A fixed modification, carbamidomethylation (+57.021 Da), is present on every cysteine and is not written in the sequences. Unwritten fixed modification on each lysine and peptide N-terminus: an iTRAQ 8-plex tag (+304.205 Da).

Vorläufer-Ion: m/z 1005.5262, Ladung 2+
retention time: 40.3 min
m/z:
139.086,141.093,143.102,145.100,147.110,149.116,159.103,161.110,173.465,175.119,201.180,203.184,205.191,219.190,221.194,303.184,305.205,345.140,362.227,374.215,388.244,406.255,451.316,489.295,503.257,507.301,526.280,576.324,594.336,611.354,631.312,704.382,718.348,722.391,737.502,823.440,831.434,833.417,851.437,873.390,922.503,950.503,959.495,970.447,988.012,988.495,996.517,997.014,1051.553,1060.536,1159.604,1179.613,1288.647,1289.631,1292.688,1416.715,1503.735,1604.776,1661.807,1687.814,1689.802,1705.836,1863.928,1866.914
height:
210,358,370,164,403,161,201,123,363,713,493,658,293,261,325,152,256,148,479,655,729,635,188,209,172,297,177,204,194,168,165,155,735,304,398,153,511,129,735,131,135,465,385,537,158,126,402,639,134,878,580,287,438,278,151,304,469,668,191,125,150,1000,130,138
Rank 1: TTSQEVTQISQEAQR
Confidence in the match: 99%
Mods: only the fixed ones | Theoretical neutral mass: 2009.0332 Da | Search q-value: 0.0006 | Neutral mass: 2009.038 Da | Specificity: one end was not made by the enzyme | Order taken from the database: A13-Q14
Marked peaks: y1 175.119, int(SQE) 345.140, y3 374.215, b1 406.255, b2-H2O 489.295, y4 503.257, b2 507.301, b3-H2O 576.324, b3 594.336, y5 631.312, b4-H2O 704.382, y6 718.348, b4 722.391, a5 823.440, y7 831.434, b5-H2O 833.417, b5 851.437, b6 950.503, y8 959.495, precursor-H2O(2+) 996.517, precursor-NH3(2+) 997.014, b7 1051.553, y9 1060.536, y10 1159.604, b8 1179.613, y11 1288.647, b9 1292.688, y12 1416.715, y13 1503.735, y14 1604.776

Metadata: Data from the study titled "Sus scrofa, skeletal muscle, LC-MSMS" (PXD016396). Sample source (organism): Sus scrofa domesticus. Recorded for this sample: run type: fraction series; strain: Duroc x Landrace x Large White crossbred; material: longissimus dorsi skeletal muscle; multiplexed diets: control (1.31% lysine), lysine deficiency (0.83% lysine), lysine rescue, pooled reference; fraction: 8. Digestion protease: trypsin. Instrument: Orbitrap Fusion, HCD.